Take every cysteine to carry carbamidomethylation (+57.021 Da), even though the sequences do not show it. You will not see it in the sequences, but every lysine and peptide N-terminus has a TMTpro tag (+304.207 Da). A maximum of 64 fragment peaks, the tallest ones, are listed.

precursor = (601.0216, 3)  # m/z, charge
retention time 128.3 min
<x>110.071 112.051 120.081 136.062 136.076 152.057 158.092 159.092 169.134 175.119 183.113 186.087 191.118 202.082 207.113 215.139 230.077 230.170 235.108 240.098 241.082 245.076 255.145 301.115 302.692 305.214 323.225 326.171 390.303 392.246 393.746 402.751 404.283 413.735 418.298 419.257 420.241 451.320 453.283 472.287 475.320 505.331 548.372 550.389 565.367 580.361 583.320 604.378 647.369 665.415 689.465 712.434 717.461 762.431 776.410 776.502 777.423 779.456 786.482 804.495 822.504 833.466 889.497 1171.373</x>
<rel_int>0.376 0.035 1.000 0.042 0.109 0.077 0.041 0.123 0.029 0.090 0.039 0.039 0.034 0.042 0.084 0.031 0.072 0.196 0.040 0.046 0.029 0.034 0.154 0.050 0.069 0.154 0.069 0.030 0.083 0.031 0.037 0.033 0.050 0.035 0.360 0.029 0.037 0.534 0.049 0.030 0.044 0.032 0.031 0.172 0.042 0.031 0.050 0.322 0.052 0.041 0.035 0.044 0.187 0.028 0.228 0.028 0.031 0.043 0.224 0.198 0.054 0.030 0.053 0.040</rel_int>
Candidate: LWLSFANDVK (confidence 99%)
Mods: only the fixed ones; Calculated mass: 1800.0431 Da; Error: -0.1 ppm; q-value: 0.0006; From protein: AP-4 complex subunit epsilon-1 (AP4E1, Q9UPM8); Taxon: Homo sapiens; Measured neutral mass: 1800.043 Da
Peak identities: {"451.32": "y1", "550.39": "y2", "665.42": "y3", "779.46": "y4", "418.30": "b1", "604.38": "b2", "717.46": "b3", "804.50": "b4", "762.43": "y4-17", "833.47": "y5-17", "786.48": "b4-18", "390.30": "a1", "689.47": "a3", "776.50": "a4", "158.09": "internal-AN-28", "186.09": "internal-AN", "202.08": "internal-ND-28", "207.11": "internal-SF-28", "230.08": "internal-ND", "235.11": "internal-SF", "301.12": "internal-AND", "120.08": "immonium F", "159.09": "immonium W", "305.21": "whole tag"}

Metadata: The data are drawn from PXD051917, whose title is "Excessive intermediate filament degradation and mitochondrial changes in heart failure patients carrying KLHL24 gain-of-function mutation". The origin of the sample is Homo sapiens. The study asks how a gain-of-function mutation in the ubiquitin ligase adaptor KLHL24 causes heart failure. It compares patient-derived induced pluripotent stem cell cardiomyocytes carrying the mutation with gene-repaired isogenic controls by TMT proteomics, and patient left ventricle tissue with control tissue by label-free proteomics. Digestion protease: trypsin. Note that the data were acquired on Orbitrap Exploris 480 with HCD fragmentation.